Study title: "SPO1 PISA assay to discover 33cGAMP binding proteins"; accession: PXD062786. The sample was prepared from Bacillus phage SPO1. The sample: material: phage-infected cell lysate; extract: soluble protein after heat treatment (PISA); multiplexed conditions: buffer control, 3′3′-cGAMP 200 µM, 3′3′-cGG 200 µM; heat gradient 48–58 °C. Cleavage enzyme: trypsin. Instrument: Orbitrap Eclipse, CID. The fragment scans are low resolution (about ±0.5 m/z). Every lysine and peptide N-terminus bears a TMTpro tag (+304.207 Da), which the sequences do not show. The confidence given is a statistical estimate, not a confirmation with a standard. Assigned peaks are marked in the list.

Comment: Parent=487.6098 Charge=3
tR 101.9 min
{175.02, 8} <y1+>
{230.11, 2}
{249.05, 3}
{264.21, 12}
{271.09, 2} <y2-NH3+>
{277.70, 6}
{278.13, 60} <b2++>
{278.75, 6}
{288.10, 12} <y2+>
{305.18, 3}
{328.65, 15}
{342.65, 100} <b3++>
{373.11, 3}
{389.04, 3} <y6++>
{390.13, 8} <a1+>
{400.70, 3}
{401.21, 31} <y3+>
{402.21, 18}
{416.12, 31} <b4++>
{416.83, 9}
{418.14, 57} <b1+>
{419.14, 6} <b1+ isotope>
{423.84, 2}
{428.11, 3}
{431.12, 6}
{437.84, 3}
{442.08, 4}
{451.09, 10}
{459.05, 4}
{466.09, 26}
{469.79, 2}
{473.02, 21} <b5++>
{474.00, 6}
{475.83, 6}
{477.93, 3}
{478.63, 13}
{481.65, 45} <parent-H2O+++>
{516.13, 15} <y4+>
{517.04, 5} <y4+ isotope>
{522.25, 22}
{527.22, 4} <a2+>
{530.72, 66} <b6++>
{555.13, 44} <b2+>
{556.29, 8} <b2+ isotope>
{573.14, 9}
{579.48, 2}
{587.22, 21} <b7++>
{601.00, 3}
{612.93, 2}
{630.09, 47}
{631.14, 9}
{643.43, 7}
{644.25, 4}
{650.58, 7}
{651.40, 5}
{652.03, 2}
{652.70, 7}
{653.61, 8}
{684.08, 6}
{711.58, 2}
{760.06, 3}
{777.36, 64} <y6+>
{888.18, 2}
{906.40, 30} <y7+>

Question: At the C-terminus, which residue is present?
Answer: R = arginine.

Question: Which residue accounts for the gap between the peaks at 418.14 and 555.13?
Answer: gap=136.99; residue=histidine (H); residue mass=137.06

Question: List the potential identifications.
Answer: IHEFNDIIR, 99%

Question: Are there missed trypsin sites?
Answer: No site was missed.

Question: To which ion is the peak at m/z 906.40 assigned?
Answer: Identity of m/z 906.40: y7+ - the last 7 residues (EFNDIIR), charge 1+.

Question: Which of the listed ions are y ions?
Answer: y1, y2, y3, y4, y6 and y7.

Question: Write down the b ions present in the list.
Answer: b1, b2, b3, b4, b5, b6 and b7.